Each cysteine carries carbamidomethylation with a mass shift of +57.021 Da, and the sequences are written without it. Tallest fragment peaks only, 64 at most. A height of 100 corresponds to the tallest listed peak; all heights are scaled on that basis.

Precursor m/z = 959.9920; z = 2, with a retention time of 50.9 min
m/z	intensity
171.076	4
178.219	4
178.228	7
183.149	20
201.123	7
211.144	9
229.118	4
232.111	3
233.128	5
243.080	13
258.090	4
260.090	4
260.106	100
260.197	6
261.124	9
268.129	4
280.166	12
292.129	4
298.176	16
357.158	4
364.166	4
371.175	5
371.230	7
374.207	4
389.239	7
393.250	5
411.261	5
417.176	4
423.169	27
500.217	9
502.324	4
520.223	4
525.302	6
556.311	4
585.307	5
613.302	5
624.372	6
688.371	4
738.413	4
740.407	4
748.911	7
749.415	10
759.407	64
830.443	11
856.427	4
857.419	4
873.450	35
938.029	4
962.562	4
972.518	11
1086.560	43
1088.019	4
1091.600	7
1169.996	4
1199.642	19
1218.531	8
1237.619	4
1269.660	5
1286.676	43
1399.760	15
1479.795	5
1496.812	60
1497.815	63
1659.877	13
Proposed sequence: MQYPISINVNPCIELK
Reliability: firm
Alternative assignments: nothing close
PTMs: only the fixed ones; Intensity explained: 87%; Protein match: Lymphocyte antigen 96 (LY96, Q9Y6Y9); Position in protein: 40-55; Organism: Homo sapiens; Observed mass: 1917.969 Da
Interpreted peaks: {"260.11": "b2", "759.41": "y6", "1497.82": "y13 isotope", "1496.81": "y13", "1086.56": "y9", "1286.68": "y11", "873.45": "y7", "423.17": "b3", "183.15": "int(PI-CO)", "1199.64": "y10", "298.18": "int(PIS)", "1399.76": "y12", "243.08": "b2-NH3", "1659.88": "y14", "280.17": "int(PIS-H2O)", "972.52": "y8", "830.44": "y14(2+)", "749.42": "y13(2+) isotope", "500.22": "int(PCIE)", "211.14": "int(PI)", "261.12": "int(YP)", "201.12": "int(IS)", "748.91": "y13(2+)", "389.24": "y3", "371.23": "y3-H2O", "260.20": "y2", "624.37": "int(PISINV)", "525.30": "int(PISIN)", "1269.66": "y11-NH3", "233.13": "int(YP-CO)", "1479.80": "y13-NH3", "371.18": "int(PCI)", "613.30": "int(PCIEL)", "411.26": "int(PISI)", "856.43": "y7-NH3", "520.22": "b4", "374.21": "int(YPI)", "502.32": "y4", "292.13": "int(QY)", "258.09": "int(PC)", "232.11": "a2"}

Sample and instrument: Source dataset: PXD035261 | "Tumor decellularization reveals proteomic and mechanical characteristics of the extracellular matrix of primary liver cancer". The sample was prepared from Homo sapiens. Decellularized ECM scaffolds homogenized, reduced (DTT), alkylated (CAA), deglycosylated (PNGase F), trypsin digested in SDC, C18 stage-tip desalted; nanoLC-MS/MS on ReproSil C18, 90 min gradient, Orbitrap Fusion Lumos, positive mode, DDA with HCD. Proteins were subjected to digestion with trypsin. Mass spectrometer Orbitrap Fusion Lumos, fragmentation HCD.